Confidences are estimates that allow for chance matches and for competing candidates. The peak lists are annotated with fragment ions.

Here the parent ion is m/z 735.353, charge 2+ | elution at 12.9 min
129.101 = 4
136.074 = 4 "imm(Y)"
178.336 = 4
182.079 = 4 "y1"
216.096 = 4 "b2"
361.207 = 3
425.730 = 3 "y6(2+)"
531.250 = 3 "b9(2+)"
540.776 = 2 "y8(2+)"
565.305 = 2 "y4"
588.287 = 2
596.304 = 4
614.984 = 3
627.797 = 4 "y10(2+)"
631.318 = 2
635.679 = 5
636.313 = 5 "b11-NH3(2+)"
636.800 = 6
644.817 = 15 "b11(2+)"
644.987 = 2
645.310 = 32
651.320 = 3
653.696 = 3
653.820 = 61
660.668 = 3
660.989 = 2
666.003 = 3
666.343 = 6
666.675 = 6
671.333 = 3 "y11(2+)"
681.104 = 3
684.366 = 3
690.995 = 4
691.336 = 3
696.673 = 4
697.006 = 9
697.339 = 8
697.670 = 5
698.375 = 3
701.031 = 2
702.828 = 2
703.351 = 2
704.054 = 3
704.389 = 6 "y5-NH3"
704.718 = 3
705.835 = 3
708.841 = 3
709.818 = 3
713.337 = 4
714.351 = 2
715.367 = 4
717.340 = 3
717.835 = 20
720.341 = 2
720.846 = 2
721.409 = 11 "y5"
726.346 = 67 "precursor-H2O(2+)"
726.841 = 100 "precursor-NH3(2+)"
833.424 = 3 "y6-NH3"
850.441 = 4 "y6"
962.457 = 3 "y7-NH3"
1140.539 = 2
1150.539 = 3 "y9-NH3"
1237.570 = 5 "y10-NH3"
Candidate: QSSSTEERRLNY
Estimated probability: 99%
Close rivals: none
Modified residues: none
Elemental formula: C59H96N20O24
Theoretical neutral mass: 1468.6906 Da
Bond coverage: 8 of 11
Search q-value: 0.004
From protein: Semenogelin-2 (SEMG2, Q02383)
Residues: 469-480
Measured neutral mass: 1468.691 Da
Residues the ladder does not order: T5-E6, L10-N11

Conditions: Species of origin: Homo sapiens. Recorded for this sample: material: sperm; extract: acid-extracted protamines, gel bands of protamine 1 and 2. For digestion, chymotrypsin was used. MS instrument: Orbitrap Fusion Lumos.